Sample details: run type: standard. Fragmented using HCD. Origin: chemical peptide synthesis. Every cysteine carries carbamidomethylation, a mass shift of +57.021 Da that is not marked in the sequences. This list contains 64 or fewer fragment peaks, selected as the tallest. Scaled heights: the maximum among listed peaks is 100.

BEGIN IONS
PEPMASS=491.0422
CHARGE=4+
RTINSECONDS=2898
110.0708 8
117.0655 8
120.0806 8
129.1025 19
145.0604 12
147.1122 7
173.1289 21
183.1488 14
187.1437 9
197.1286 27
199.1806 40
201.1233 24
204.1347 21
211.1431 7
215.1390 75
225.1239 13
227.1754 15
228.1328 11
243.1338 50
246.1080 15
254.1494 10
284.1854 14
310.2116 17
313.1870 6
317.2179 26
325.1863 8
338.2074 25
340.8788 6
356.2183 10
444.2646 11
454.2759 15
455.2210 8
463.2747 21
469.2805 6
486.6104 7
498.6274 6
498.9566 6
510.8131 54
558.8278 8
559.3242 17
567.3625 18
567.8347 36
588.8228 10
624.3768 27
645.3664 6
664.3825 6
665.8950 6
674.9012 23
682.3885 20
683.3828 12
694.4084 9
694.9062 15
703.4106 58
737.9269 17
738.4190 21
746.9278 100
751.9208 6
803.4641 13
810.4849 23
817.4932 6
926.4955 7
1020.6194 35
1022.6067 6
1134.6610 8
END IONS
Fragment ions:
mz,ion
110.0708,H immonium
117.0655,int SG-CO
129.1025,y1-H2O
145.0604,int SG
147.1122,y1
173.1289,int LS-CO
183.1488,int PI-CO
199.1806,int LI-CO
201.1233,int LS
204.1347,y2
211.1431,int PI
215.1390,a2
225.1239,b2-H2O
227.1754,int LI
228.1328,y6^3+
243.1338,b2
246.1080,int SGT
284.1854,y5^2+
317.2179,y3
325.1863,int LNP
338.2074,b3-H2O
340.8788,y9^3+
356.2183,b3
454.2759,y4
469.2805,y13^3+
510.8131,y9^2+
558.8278,y10-H2O^2+
559.3242,y10-NH3^2+
567.3625,y5
567.8347,y10^2+
624.3768,y11^2+
664.3825,y6-H2O
665.8950,y12-H2O^2+
674.9012,y12^2+
682.3885,y6
694.4084,y13-H2O^2+
694.9062,y13-H2O^2+ iso1
703.4106,y13^2+
737.9269,y14-H2O^2+
738.4190,y14-NH3^2+
746.9278,y14^2+
803.4641,y15^2+
810.4849,y7
1020.6194,y9
1134.6610,y10
Best match: ELILSGTLNPIKDLHLGK
Posterior probability: 99%
Mods: none
Molecular formula: C89H153N23O26
Explained intensity: 84%
Bonds covered: 15 of 17
Order not fixed by the main ion series: E1-L2, P10-I11